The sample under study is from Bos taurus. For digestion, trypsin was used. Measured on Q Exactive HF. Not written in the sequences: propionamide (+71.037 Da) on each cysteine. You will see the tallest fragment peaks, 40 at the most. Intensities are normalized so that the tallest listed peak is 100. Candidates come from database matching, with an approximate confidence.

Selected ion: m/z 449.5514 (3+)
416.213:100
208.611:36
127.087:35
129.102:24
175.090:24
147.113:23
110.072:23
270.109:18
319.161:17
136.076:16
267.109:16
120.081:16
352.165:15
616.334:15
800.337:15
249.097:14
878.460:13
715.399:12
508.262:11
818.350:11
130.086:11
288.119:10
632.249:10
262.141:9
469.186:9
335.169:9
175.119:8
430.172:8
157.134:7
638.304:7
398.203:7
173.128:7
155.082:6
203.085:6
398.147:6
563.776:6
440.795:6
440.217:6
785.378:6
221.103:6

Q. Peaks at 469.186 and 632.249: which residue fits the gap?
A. With a residue mass of 163.063, tyrosine (Y) matches the gap of 163.063.

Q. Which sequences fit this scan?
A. AMEHYVSLPGDK
Match probability: 99%

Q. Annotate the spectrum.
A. 110.072 (imm. H), 127.087 (internal-PG-CO), 129.102 (y1-H2O), 130.086 (y1-NH3), 136.076 (imm. Y), 147.113 (y1), 155.082 (internal-PG), 175.090 (a2), 203.085 (b2), 208.611 (y4 2+), 249.097 (internal-EH-H2O), 262.141 (y2), 267.109 (internal-EH), 270.109 (internal-PGD), 319.161 (y3), 398.147 (internal-MEH), 398.203 (y4-H2O), 416.213 (y4), 430.172 (internal-EHY), 469.186 (b4), 508.262 (y9 2+), 563.776 (y10-H2O 2+), 616.334 (y6), 632.249 (b5), 638.304 (y11 2+), 715.399 (y7), 800.337 (b7-H2O), 818.350 (b7), 878.460 (y8)

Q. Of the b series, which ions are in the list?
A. b2, b4, b5 and b7.

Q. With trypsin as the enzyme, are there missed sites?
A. It has none.

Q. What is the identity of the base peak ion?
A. m/z 416.213 = y4; the last 4 residues (PGDK), charge 1+.

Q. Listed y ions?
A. y1, y2, y3, y4, y6, y7, y8, y9 and y11.